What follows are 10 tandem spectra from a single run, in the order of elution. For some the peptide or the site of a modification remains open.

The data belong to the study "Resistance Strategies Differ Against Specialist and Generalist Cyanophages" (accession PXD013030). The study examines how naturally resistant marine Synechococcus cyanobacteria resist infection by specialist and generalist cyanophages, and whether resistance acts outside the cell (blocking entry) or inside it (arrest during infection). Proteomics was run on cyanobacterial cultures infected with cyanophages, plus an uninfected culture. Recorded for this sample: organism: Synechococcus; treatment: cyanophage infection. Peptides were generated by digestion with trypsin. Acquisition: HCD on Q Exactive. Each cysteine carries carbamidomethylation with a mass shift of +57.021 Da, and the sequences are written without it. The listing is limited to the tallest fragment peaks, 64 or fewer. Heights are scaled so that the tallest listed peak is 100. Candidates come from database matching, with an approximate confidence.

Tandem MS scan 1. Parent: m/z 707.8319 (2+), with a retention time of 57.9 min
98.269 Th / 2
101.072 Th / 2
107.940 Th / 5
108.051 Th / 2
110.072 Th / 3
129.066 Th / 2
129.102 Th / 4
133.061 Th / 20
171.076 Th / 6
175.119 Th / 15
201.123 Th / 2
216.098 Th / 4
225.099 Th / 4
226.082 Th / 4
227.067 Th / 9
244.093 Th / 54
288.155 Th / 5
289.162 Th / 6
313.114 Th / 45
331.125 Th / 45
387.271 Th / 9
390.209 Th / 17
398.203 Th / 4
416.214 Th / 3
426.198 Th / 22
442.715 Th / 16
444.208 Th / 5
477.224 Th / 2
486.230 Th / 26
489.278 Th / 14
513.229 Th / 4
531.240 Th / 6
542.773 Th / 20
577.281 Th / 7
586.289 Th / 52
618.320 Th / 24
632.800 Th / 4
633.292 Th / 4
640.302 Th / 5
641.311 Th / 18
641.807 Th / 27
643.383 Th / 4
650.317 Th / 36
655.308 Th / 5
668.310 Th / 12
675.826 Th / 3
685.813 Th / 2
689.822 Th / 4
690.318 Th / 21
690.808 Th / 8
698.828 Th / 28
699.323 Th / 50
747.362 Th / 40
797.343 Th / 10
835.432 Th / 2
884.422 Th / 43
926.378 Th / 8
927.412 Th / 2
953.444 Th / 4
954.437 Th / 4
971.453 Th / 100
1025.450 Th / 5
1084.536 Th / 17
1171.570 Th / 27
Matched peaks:
  971.453 y8+
  244.093 b2+
  586.289 y10++
  699.323 parent-NH3++
  313.114 b3-H2O+
  331.125 b3+
  884.422 y7+
  747.362 y6+
  650.317 y11++
  698.828 parent-H2O++
  641.807 y11-NH3++
  1171.570 y10+
  486.230 y8++
  618.320 y5+
  426.198 b4-H2O+
  542.773 y9++
  641.311 y11-H2O++
  1084.536 y9+
  390.209 y3+
  442.715 y7++
  175.119 y1+
  489.278 y4+
  797.343 b7+
  227.067 b2-NH3+
  926.378 b8+
  577.281 y10-H2O++
  289.162 y2+
  531.240 b5+
  1025.450 b9+
  444.208 b4+
  288.155 int(SIS)
  513.229 b9++
  226.082 b2-H2O+
  225.099 int(SH)
  216.098 a2+
  953.444 y8-H2O+
  110.072 immonium H
  416.214 a4+
  477.224 y8-H2O++
  201.123 int(SI)
  101.072 immonium Q
Rank 1: DQSISHEEVTNR
Confidence in the match: 99%
Chemical formula: C56H91N19O24 | Monoisotopic mass: 1413.6484 Da | Explained intensity: 86% | Residues the ladder does not order: none

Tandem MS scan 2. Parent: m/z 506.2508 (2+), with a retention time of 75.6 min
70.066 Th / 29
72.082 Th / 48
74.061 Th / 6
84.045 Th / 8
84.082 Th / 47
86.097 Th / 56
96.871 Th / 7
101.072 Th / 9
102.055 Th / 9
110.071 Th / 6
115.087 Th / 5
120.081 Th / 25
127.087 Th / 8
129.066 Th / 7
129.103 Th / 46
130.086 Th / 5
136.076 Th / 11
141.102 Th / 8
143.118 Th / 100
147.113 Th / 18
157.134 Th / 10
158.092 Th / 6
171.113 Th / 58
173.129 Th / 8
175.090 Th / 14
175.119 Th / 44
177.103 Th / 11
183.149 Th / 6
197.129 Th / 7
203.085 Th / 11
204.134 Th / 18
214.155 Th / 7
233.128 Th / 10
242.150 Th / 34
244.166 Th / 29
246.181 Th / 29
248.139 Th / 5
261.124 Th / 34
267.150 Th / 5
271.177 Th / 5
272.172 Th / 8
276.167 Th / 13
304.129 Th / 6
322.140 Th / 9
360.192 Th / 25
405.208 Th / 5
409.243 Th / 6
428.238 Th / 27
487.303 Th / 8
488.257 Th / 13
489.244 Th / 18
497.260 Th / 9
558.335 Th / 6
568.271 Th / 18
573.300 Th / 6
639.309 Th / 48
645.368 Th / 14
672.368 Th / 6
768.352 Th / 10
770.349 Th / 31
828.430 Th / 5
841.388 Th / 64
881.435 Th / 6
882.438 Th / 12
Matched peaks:
  143.118 a2+
  841.388 y7+
  171.113 b2+
  72.082 immonium V
  639.309 y5+
  175.119 y1+
  242.150 b3+
  770.349 y6+
  568.271 y4+
  175.090 int(AM-CO)
  276.167 y2+
  203.085 int(AM)
  136.076 immonium Y
  102.055 immonium E
  84.045 immonium E-H2O
  214.155 a3+
  158.092 y1-NH3+
  74.061 immonium T
  405.208 y3+
Rank 1: AVAMAYETR
Confidence in the match: 99%
Chemical formula: C43H70N12O14S | Monoisotopic mass: 1010.4855 Da | Explained intensity: 45% | Residues the ladder does not order: A1-V2

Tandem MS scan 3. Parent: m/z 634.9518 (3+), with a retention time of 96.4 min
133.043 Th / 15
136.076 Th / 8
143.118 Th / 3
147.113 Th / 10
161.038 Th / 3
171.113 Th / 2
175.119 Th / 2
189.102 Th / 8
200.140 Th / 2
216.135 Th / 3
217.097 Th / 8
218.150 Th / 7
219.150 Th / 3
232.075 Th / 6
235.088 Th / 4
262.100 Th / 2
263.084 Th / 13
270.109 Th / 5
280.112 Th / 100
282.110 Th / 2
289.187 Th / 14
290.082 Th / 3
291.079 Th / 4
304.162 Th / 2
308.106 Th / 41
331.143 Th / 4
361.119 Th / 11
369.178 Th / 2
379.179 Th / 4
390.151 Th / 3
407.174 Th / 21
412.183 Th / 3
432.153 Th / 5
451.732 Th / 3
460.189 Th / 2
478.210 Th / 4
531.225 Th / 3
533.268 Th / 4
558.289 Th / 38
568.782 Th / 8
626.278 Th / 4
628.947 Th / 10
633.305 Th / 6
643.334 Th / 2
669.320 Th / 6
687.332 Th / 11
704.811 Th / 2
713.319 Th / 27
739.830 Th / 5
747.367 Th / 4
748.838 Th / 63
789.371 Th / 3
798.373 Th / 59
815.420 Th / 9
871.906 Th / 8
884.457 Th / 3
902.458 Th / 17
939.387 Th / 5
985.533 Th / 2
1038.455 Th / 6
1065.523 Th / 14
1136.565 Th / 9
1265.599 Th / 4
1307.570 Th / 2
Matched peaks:
  280.112 a2+
  748.838 y14++
  798.373 y15++
  308.106 b2+
  558.289 y6+
  713.319 y13++
  407.174 b3+
  902.458 y9+
  133.043 a1+
  289.187 y3+
  1065.523 y10+
  361.119 int(ACE)
  687.332 y7+
  628.947 parent-H2O+++
  147.113 y1+
  815.420 y8+
  1136.565 y11+
  568.782 y11++
  136.076 immonium Y
  871.906 y16++
  218.150 y2+
  669.320 y7-H2O+
  232.075 int(AC)
  633.305 y12++
  270.109 int(PGD)
  432.153 int(ACEA)
  739.830 y14-H2O++
  478.210 b4+
  379.179 a3+
  533.268 y10++
  1265.599 y12+
  331.143 int(VAC)
  789.371 y15-H2O++
  412.183 int(PGDAA)
  290.082 int(CE)
  216.135 int(SK)
  143.118 int(VA-CO)
  451.732 y9++
  200.140 y2-H2O+
  704.811 y13-NH3++
  460.189 int(VACE)
  171.113 int(VA)
Rank 1: CFVACEAYSKEPGDAAK
Confidence in the match: 99%
Chemical formula: C81H123N21O28S2 | Monoisotopic mass: 1901.8288 Da | Explained intensity: 87% | Residues the ladder does not order: P12-D14

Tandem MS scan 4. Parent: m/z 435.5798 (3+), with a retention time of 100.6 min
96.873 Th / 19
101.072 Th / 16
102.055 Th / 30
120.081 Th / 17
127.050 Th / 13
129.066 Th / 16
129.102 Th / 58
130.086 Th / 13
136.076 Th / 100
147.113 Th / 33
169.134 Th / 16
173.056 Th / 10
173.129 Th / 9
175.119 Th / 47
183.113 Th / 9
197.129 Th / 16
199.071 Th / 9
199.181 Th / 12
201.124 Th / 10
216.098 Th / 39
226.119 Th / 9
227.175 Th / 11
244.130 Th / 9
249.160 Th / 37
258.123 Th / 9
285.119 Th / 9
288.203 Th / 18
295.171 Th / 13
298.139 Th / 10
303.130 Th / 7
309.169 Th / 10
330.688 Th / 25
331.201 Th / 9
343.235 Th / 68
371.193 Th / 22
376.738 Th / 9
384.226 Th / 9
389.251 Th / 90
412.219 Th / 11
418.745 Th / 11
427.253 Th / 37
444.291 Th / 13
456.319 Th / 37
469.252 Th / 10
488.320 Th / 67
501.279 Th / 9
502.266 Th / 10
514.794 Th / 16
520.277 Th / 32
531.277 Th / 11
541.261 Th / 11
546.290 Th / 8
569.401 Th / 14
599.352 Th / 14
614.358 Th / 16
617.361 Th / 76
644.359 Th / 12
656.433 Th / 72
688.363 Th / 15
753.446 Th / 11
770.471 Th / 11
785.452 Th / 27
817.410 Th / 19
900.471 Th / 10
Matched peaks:
  136.076 immonium Y
  389.251 y3+
  617.361 y5+
  488.320 y4+
  175.119 y1+
  249.160 a2+
  520.277 b4+
  102.055 immonium E
  785.452 y7+
  817.410 b7+
  288.203 y2+
  514.794 y9++
  688.363 b6+
  599.352 y5-H2O+
  412.219 int(KDPA)
  900.471 y8+
  502.266 b4-H2O+
  309.169 b5++
  298.139 int(PAE)
  201.124 int(VT)
  173.129 int(VT-CO)
  183.113 int(VT-H2O)
  384.226 y7-H2O++
  244.130 int(KD)
Rank 1: YLKDPAEVTIR
Confidence in the match: 99%
Chemical formula: C59H97N15O18 | Monoisotopic mass: 1303.7136 Da | Explained intensity: 47% | Residues the ladder does not order: Y1-L2

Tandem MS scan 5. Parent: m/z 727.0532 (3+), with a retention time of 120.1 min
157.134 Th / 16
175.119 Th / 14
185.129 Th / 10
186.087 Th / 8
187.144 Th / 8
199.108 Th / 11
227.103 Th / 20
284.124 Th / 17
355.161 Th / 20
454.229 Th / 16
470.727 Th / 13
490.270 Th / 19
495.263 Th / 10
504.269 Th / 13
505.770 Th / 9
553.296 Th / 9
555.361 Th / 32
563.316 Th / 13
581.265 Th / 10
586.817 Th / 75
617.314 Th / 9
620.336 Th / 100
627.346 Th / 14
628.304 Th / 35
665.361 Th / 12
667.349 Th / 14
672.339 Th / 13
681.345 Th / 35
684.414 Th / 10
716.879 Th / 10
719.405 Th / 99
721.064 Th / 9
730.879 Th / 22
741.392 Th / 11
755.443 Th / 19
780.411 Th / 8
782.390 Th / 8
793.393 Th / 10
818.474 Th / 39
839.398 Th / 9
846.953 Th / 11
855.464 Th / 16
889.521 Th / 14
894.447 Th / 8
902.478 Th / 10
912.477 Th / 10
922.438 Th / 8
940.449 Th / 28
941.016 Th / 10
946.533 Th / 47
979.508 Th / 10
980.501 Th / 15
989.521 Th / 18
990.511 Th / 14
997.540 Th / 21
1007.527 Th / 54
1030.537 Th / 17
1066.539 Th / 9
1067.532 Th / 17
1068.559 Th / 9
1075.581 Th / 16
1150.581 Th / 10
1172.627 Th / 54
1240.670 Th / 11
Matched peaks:
  620.336 y6+
  719.405 y7+
  586.817 y12++
  1172.627 y12+
  1007.527 b9+
  946.533 y10+
  818.474 y8+
  681.345 b13++
  730.879 b14++
  997.540 y19++
  355.161 int(PEGA)
  227.103 int(PE)
  989.521 b9-H2O+
  284.124 int(PEG)
  1075.581 y11+
  454.229 int(PEGAV)
  175.119 y1+
  627.346 y18+++
  504.269 b9++
  672.339 b13-H2O++
  563.316 y5+
  665.361 y19+++
  199.108 int(PE-CO)
  495.263 b9-H2O++
  793.393 b7+
  617.314 b11++
  553.296 int(PEGAVV)
  780.411 b15++
  186.087 b2+
  894.447 b8+
Rank 1: NANHKLDTLPEGAVVGTSSLR
Confidence in the match: 99%
Chemical formula: C92H155N29O32 | Monoisotopic mass: 2178.1393 Da | Explained intensity: 64% | Residues the ladder does not order: N1-A2, H4-D7, G12-A13, T17-L20

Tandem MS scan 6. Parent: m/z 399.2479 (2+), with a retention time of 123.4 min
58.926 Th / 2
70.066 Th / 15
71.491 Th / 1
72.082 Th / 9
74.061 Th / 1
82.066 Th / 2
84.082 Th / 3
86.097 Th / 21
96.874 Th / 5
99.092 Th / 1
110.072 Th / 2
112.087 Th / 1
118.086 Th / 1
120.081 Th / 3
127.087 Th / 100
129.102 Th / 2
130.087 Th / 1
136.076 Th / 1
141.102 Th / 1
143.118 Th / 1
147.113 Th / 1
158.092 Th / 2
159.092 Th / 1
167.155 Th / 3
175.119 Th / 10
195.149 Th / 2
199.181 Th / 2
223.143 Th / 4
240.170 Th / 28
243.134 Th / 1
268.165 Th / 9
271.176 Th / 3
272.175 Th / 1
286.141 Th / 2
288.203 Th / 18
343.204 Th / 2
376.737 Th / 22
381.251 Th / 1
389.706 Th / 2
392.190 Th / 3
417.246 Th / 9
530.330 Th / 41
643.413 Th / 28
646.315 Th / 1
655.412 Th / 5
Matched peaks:
  530.330 y4+
  240.170 a3+
  86.097 immonium L/I
  70.066 immonium P
  175.119 y1+
  417.246 y3+
  268.165 b3+
  158.092 y1-NH3+
  143.118 a2+
  381.251 b4+
  112.087 immonium R-NH3
Rank 1: LGPLLER
Confidence in the match: 65%
Next best: LGPLELR (5%)
Two adjacent residues could be the other way round.

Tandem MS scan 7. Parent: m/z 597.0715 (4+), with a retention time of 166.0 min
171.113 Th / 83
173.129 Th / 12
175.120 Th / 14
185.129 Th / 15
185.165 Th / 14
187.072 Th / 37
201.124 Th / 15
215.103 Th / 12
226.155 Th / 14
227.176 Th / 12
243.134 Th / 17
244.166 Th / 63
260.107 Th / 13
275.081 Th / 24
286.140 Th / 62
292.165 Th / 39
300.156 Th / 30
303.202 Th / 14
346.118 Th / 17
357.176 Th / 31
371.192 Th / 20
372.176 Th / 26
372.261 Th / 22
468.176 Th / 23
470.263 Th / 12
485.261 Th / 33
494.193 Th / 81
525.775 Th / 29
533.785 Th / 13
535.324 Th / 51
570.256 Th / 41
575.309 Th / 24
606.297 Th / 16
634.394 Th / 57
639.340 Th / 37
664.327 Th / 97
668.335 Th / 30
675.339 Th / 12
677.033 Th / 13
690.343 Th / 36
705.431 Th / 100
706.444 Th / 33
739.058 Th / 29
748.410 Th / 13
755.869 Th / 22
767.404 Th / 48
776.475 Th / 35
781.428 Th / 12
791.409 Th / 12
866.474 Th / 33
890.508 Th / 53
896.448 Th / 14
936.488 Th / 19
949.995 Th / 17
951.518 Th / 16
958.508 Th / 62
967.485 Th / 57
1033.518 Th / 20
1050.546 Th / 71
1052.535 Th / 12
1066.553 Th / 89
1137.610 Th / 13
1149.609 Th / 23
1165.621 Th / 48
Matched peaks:
  705.431 y6+
  664.327 b7-H2O+
  1066.553 b10+
  171.113 b2+
  1050.546 y9+
  244.166 y2+
  958.508 y17++
  286.140 b3+
  634.394 y5+
  890.508 y8+
  535.324 y4+
  292.165 int(YK)
  187.072 int(DA)
  639.340 y17+++
  776.475 y7+
  357.176 b4+
  300.156 int(DAL)
  668.335 int(PDRLDA)
  525.775 y9++
  739.058 y20+++
  275.081 int(CN)
  575.309 y10++
  1149.609 y10+
  372.261 y3+
  1033.518 y9-NH3+
  949.995 y17-NH3++
  346.118 int(CNA)
  951.518 b9+
  185.129 int(AL)
  226.155 y2-H2O+
  260.107 int(VC)
  533.785 b10++
  677.033 y18+++
  470.263 b5+
  215.103 int(VD)
Rank 1: AVDALPDRLDAVVCNAAVYKPK
Confidence in the match: 99%
Chemical formula: C105H173N29O32S | Monoisotopic mass: 2384.2522 Da | Explained intensity: 65% | Residues the ladder does not order: A1-V2, P6-L9, A11-V12, P21-K22

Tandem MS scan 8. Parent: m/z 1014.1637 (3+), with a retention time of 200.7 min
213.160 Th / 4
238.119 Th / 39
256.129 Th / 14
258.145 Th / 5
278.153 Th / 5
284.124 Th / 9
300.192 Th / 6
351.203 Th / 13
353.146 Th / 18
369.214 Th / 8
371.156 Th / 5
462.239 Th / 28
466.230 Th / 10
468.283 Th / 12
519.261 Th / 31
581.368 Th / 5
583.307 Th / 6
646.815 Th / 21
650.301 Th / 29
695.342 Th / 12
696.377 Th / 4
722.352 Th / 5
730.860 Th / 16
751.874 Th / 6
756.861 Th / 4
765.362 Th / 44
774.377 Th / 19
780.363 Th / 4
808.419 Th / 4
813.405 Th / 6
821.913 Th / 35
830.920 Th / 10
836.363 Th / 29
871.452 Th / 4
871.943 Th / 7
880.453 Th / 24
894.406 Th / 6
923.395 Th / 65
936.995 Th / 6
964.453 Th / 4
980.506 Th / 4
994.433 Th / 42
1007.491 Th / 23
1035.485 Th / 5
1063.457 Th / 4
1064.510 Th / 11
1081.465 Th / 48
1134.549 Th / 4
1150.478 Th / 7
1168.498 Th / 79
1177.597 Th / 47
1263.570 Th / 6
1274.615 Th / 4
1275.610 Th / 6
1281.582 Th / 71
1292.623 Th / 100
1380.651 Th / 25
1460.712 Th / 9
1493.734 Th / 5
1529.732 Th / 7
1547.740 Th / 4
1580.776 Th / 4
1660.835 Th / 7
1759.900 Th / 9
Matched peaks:
  1292.623 b13+
  1168.498 y12+
  1281.582 y13+
  923.395 y9+
  1081.465 y11+
  1177.597 b12+
  994.433 y10+
  238.119 int(PAS-H2O)
  821.913 b17-H2O++
  519.261 y5+
  650.301 y6+
  836.363 y8+
  462.239 y4+
  1380.651 y14+
  880.453 b18++
  1007.491 b10+
  646.815 b13++
  774.377 b16++
  730.860 b15++
  256.129 int(PAS)
  695.342 b14++
  468.283 int(PASLV)
  1064.510 b11+
  830.920 b17++
  1460.712 b15+
  1759.900 b18+
  284.124 int(DPA)
  369.214 int(PASL)
  871.943 b18-NH3++
  1660.835 b17+
  1529.732 b16-H2O+
  1150.478 y12-H2O+
  894.406 b9+
  1263.570 y13-H2O+
  300.192 int(SLV)
  1275.610 b13-H2O+ iso1
  936.995 b19++
  581.368 int(PASLVI)
  1493.734 y15+
  278.153 y2+
  371.156 int(DPAS)
  722.352 b15-NH3++
  258.145 b3+
  1547.740 b16+
  1274.615 b13-H2O+
  1063.457 y11-H2O+
  980.506 b20++
  213.160 int(LV)
  1580.776 y16+
  780.363 b8+
  871.452 b18-H2O++
Rank 1: SAVANAEHNLGLDPASLVISSASADMGPSMK
Confidence in the match: 99%
Chemical formula: C127H210N36O46S2 | Monoisotopic mass: 3039.4641 Da | Explained intensity: 88% | Residues the ladder does not order: S1-V3, A4-H8, A24-D25, P28-S29, M30-K31

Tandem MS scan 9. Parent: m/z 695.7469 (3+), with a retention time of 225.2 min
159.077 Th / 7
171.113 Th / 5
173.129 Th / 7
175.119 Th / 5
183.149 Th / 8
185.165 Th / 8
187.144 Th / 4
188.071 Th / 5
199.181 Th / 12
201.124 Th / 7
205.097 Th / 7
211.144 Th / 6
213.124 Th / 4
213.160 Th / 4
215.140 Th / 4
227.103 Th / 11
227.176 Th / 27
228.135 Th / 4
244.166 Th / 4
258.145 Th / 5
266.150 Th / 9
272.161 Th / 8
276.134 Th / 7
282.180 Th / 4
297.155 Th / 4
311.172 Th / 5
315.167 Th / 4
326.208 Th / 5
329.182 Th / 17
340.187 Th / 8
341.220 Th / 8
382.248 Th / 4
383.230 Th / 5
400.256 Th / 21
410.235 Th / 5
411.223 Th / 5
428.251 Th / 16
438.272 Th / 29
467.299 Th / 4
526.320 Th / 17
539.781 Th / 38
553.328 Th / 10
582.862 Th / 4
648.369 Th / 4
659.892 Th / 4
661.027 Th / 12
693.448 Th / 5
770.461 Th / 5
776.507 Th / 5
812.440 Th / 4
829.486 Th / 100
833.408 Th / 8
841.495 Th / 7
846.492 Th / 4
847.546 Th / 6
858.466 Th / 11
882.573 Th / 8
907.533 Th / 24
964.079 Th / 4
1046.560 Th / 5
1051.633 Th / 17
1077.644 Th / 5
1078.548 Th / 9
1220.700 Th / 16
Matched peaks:
  829.486 y15++
  438.272 y4+
  907.533 y8+
  400.256 a5+
  329.182 b4+
  428.251 b5+
  340.187 int(PEI)
  272.161 b3+
  341.220 y3+
  159.077 b2+
  410.235 b5-H2O+
  311.172 b4-H2O+
  1077.644 y10+
  171.113 y3++
  693.448 y6+
  228.135 int(GLG)
  244.166 y2+
  659.892 y12++
  964.079 y18++
Rank 1: TGLGVPEILQAVVDRVPPPK
Confidence in the match: 90%
Chemical formula: C95H161N25O27 | Monoisotopic mass: 2084.1994 Da | Explained intensity: 43% | Residues the ladder does not order: T1-G2, P6-I8, L9-Q10, A11-V12, V13-D14, R15-V16, P19-K20

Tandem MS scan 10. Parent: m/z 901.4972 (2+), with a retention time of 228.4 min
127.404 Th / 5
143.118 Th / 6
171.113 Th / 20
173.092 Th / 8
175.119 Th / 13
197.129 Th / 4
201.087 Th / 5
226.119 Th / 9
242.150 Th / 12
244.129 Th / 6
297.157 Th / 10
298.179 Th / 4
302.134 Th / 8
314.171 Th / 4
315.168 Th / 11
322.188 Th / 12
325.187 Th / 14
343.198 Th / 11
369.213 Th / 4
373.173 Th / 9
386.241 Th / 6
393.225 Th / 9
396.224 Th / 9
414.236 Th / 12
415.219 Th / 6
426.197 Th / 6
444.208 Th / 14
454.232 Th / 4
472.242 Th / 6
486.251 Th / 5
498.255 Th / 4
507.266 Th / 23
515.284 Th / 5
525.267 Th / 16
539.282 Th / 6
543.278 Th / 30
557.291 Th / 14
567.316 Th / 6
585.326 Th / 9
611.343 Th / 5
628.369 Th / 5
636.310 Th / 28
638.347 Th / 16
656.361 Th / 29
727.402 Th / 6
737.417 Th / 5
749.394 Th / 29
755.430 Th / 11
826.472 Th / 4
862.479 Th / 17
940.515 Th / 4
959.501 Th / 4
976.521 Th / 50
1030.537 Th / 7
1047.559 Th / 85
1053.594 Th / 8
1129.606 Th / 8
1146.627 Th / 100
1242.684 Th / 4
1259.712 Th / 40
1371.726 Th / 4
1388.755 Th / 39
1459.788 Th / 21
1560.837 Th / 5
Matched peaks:
  1146.627 y10+
  1047.559 y9+
  976.521 y8+
  1259.712 y11+
  1388.755 y12+
  543.278 b6+
  749.394 y6+
  656.361 b7+
  636.310 y5+
  507.266 y4+
  1459.788 y13+
  171.113 b2+
  862.479 y7+
  638.347 b7-H2O+
  525.267 b6-H2O+
  325.187 b4-H2O+
  175.119 y1+
  322.188 y2+
  242.150 b3+
  414.236 b5+
  343.198 b4+
  315.168 int(AATA)
  755.430 b8+
  396.224 b5-H2O+
  226.119 int(AAT-H2O)
  393.225 y3+
  373.173 int(ATAE)
  1053.594 b11+
  302.134 int(TAE)
  173.092 int(AT)
  1129.606 y10-NH3+
  1030.537 y9-NH3+
  143.118 a2+
  415.219 int(TAEI)
  244.129 int(AAT)
  386.241 a5+
  737.417 b8-H2O+
  1560.837 y14+
  628.369 a7+
  515.284 a6+
  201.087 int(AE)
  314.171 int(AEI)
  826.472 b9+
  1371.726 y12-NH3+
  940.515 b10+
  1242.684 y11-NH3+
  959.501 y8-NH3+
Rank 1: VAATAEIVANLLENAFR
Confidence in the match: 99%
Chemical formula: C80H132N22O25 | Monoisotopic mass: 1800.9734 Da | Explained intensity: 88% | Residues the ladder does not order: V1-A2